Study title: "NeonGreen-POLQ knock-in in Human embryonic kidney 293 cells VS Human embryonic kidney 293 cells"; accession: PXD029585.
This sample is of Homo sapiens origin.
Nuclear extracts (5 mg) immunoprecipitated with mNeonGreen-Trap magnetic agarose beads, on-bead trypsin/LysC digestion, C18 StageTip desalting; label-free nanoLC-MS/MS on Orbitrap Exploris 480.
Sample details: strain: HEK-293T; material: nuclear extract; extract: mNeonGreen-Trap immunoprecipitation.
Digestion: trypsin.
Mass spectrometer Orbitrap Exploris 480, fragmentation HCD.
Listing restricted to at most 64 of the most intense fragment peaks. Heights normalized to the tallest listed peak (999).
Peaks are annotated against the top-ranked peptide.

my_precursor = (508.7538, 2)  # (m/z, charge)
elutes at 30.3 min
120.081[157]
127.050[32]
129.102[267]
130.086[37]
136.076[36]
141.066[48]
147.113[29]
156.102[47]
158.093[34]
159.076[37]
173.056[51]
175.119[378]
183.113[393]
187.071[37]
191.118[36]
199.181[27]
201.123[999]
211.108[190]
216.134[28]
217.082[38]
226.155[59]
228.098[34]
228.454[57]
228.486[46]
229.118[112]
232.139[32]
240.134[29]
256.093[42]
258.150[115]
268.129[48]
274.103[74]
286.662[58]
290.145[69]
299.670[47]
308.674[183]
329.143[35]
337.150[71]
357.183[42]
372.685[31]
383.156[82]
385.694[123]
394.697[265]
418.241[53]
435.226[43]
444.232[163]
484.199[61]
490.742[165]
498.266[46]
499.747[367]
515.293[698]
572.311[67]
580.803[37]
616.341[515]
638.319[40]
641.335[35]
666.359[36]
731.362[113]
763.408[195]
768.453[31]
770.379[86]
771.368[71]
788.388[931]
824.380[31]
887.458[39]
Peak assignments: y1-NH3 at 158.093, internal GD at 173.056, y1 at 175.119, a2 at 201.123, b2-H2O at 211.108, internal DT at 217.082, internal PK at 226.155, b2 at 229.118, internal GDT-H2O at 256.093, y4²⁺ at 258.150, b3-H2O at 268.129, internal GDT at 274.103, y2 at 290.145, y5-H2O²⁺ at 299.670, y5²⁺ at 308.674, y6-H2O²⁺ at 357.183, b4-H2O at 383.156, y7-H2O²⁺ at 385.694, y7²⁺ at 394.697, y3 at 418.241, y8-H2O²⁺ at 435.226, y8²⁺ at 444.232, b5-H2O at 484.199, y4-NH3 at 498.266, prec-H2O²⁺ at 499.747, y4 at 515.293, y5 at 616.341, y6 at 731.362, y7-H2O at 770.379, y7-NH3 at 771.368, y7 at 788.388, b8-H2O at 824.380, y8 at 887.458
Top candidate: EVGDTPKDR [0.99]
Modified residues: none | Formula: C41H69N13O17 | Share of listed intensity explained: 74% | Backbone bonds with an ion: 8 of 8 | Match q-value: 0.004 | Peptide ends: one end was not made by the enzyme